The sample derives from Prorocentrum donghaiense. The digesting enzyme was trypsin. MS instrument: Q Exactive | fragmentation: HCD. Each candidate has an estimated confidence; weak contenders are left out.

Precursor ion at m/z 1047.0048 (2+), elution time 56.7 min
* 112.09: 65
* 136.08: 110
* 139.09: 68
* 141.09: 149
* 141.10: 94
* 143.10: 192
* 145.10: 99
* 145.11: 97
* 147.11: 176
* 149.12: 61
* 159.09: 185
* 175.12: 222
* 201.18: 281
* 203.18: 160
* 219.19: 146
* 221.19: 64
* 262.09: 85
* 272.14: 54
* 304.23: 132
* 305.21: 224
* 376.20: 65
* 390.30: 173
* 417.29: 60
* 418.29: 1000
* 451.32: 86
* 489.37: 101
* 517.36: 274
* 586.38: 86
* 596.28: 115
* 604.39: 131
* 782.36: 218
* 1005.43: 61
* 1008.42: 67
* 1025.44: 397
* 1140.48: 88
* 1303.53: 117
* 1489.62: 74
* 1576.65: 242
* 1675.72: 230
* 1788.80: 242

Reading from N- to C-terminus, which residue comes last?
R = arginine.

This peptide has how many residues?
14 residues long.

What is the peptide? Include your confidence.
[iTRAQ8plex]-LVSWYDNEWGYSNR (0.99)

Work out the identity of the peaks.
418.29 -> b1, 1025.44 -> y8, 517.36 -> b2, 1576.65 -> y12, 1675.72 -> y13, 175.12 -> y1, 782.36 -> y6, 159.09 -> Imm-W, 390.30 -> a1, 604.39 -> b3, 1303.53 -> y10, 596.28 -> y5, 136.08 -> Imm-Y, 489.37 -> a2, 1140.48 -> y9, 586.38 -> b3-H2O, 1489.62 -> y11, 1008.42 -> y8-NH3, 112.09 -> Imm-R-NH3, 376.20 -> y3, 272.14 -> y2-NH3